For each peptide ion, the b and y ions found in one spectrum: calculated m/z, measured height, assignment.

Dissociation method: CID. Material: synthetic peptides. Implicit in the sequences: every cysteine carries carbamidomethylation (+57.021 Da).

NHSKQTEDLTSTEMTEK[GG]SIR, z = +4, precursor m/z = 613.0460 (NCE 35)
- (1107.546,0.020) = y8
- (1081.487,0.010) = b18++
- (1053.496,0.010) = b9
- (1037.971,0.010) = b17++
- (978.504,0.070) = y7
- (940.412,0.020) = b8
- (927.941,0.010) = y15++
- (916.902,0.060) = b16++
- (877.417,0.030) = y14++
- (852.381,0.070) = b15++
- (847.463,0.240) = y6
- (825.385,0.100) = b7
- (801.857,0.160) = b14++
- (779.045,0.050) = y19+++
- (759.022,0.030) = b19+++
- (755.383,0.160) = y12++
- (746.416,0.330) = y5
- (736.337,0.340) = b13++
- (733.358,0.320) = y18+++
- (721.327,0.040) = b18+++
- (704.348,0.070) = y17+++
- (698.840,0.210) = y11++
- (696.342,0.050) = b6
- (692.316,0.060) = b17+++
- (671.815,0.050) = b12++
- (661.649,0.030) = y16+++
- (648.317,0.120) = y10++
- (621.291,0.030) = b11++
- (618.963,0.020) = y15+++
- (617.373,0.090) = y4
- (604.801,1.000) = y9++
- (595.295,0.350) = b5
- (585.281,0.320) = y14+++
- (577.775,0.090) = b10++
- (568.590,0.170) = b15+++
- (554.277,0.040) = y8++
- (542.266,0.060) = y13+++
- (534.907,0.040) = b14+++
- (527.252,0.070) = b9++
- (491.227,0.040) = b13+++
- (489.755,0.170) = y7++
- (470.710,0.080) = b8++
- (467.236,0.040) = b4
- (466.229,0.020) = y11+++
- (448.213,0.020) = b12+++
- (432.547,0.020) = y10+++
- (424.235,0.160) = y6++
- (414.530,0.020) = b11+++
- (413.196,0.070) = b7++
- (403.536,0.020) = y9+++
- (385.519,0.010) = b10+++
- (375.235,0.230) = y3
- (373.711,0.040) = y5++
- (348.675,0.010) = b6++
- (339.141,0.030) = b3
- (326.839,0.010) = y7+++
- (314.142,0.010) = b8+++
- (309.190,0.030) = y4++
- (298.151,0.020) = b5++
- (288.203,0.050) = y2
- (275.800,0.010) = b7+++
- (252.109,0.080) = b2
- (232.786,0.010) = b6+++
- (175.119,0.020) = y1

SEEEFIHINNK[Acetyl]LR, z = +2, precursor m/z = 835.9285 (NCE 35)
- (1496.738,0.050) = b12
- (1383.654,0.040) = b11
- (1325.732,0.020) = y10
- (1213.548,0.020) = b10
- (1196.690,0.090) = y9
- (1099.505,0.040) = b9
- (1049.621,0.260) = y8
- (985.463,0.230) = b8
- (936.537,1.000) = y7
- (872.378,0.210) = b7
- (799.478,0.430) = y6
- (792.412,0.020) = y12++
- (735.320,0.070) = b6
- (727.891,0.190) = y11++
- (692.331,0.020) = b11++
- (686.394,0.470) = y5
- (663.370,0.100) = y10++
- (622.235,0.110) = b5
- (598.849,0.080) = y9++
- (572.352,0.080) = y4
- (525.314,0.030) = y8++
- (475.167,0.060) = b4
- (468.772,0.080) = y7++
- (458.309,0.030) = y3
- (346.124,0.030) = b3
- (288.203,0.020) = y2

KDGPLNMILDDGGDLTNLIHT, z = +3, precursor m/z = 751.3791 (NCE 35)
- (1441.663,0.030) = b14
- (1383.675,0.050) = y13
- (1326.636,0.020) = b13
- (1270.591,0.120) = y12
- (1269.614,0.030) = b12
- (1212.593,0.060) = b11
- (1155.564,0.080) = y11
- (1097.566,0.100) = b10
- (1067.036,0.040) = b20++
- (1062.518,0.020) = y20++
- (1040.537,0.160) = y10
- (1005.004,0.030) = y19++
- (998.506,0.550) = b19++
- (983.516,0.250) = y9
- (982.539,0.180) = b9
- (976.493,0.030) = y18++
- (941.964,0.440) = b18++
- (927.967,0.110) = y17++
- (926.494,0.190) = y8
- (885.422,0.240) = b17++
- (871.425,0.090) = y16++
- (869.455,0.280) = b8
- (828.401,0.370) = b16++
- (814.403,0.120) = y15++
- (811.467,0.390) = y7
- (777.877,0.510) = b15++
- (756.371,0.130) = b7
- (721.335,0.770) = b14++
- (698.383,1.000) = y6
- (692.341,0.310) = y13++
- (663.822,0.080) = b13++
- (635.799,0.180) = y12++
- (625.330,0.080) = b6
- (606.800,0.120) = b11++
- (597.336,0.450) = y5
- (578.286,0.070) = y11++
- (549.287,0.040) = b10++
- (520.772,0.030) = y10++
- (511.287,0.080) = b5
- (492.261,0.030) = y9++
- (491.773,0.030) = b9++
- (483.293,0.180) = y4
- (435.231,0.030) = b8++
- (406.237,0.040) = y7++
- (398.203,0.010) = b4
- (378.689,0.020) = b7++
- (370.208,0.120) = y3
- (257.124,0.140) = y2

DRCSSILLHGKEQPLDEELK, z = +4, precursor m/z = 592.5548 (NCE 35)
- (1228.642,0.010) = y10
- (1100.547,0.020) = y9
- (1082.541,0.030) = b9
- (1054.507,0.030) = b18++
- (989.986,0.020) = b17++
- (971.504,0.020) = y8
- (945.482,0.220) = b8
- (925.465,0.030) = b16++
- (867.951,0.030) = b15++
- (843.446,0.310) = y7
- (832.398,0.300) = b7
- (824.949,0.160) = y14++
- (811.409,0.030) = b14++
- (768.407,0.380) = y13++
- (762.883,0.360) = b13++
- (751.395,0.090) = y19+++
- (746.393,0.150) = y6
- (741.035,0.190) = b19+++
- (719.314,0.360) = b6
- (711.865,1.000) = y12++
- (703.341,0.430) = b18+++
- (699.361,0.070) = y18+++
- (698.854,0.100) = b12++
- (660.327,0.150) = b17+++
- (646.018,0.050) = y17+++
- (643.335,0.360) = y11++
- (634.332,0.180) = b11++
- (633.309,0.270) = y5
- (617.312,0.400) = b16+++
- (617.007,0.040) = y16+++
- (614.825,0.040) = y10++
- (606.230,0.110) = b5
- (578.970,0.240) = b15+++
- (570.285,0.290) = b10++
- (550.777,0.150) = y9++
- (541.774,0.240) = b9++
- (519.198,0.130) = b4
- (518.282,0.160) = y4
- (512.607,0.180) = y13+++
- (508.924,0.050) = b13+++
- (486.256,0.030) = y8++
- (474.912,0.360) = y12+++
- (473.245,0.050) = b8++
- (466.238,0.020) = b12+++
- (432.166,0.020) = b3
- (429.226,0.010) = y11+++
- (423.224,0.100) = b11+++
- (422.227,0.150) = y7++
- (416.703,0.080) = b7++
- (410.219,0.020) = y10+++
- (389.239,0.040) = y3
- (380.526,0.010) = b10+++
- (360.161,0.030) = b6++
- (317.158,0.010) = y5++
- (272.135,0.010) = b2
- (260.197,0.240) = y2
- (195.123,0.020) = y3++

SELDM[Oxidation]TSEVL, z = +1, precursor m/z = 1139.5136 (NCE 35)
- (1008.419,1.000) = b9
- (923.439,0.042) = y8
- (909.351,0.302) = b8
- (810.355,0.021) = y7
- (780.308,0.062) = b7
- (695.328,0.021) = y6
- (693.276,0.083) = b6
- (592.228,0.042) = b5
- (447.245,0.010) = y4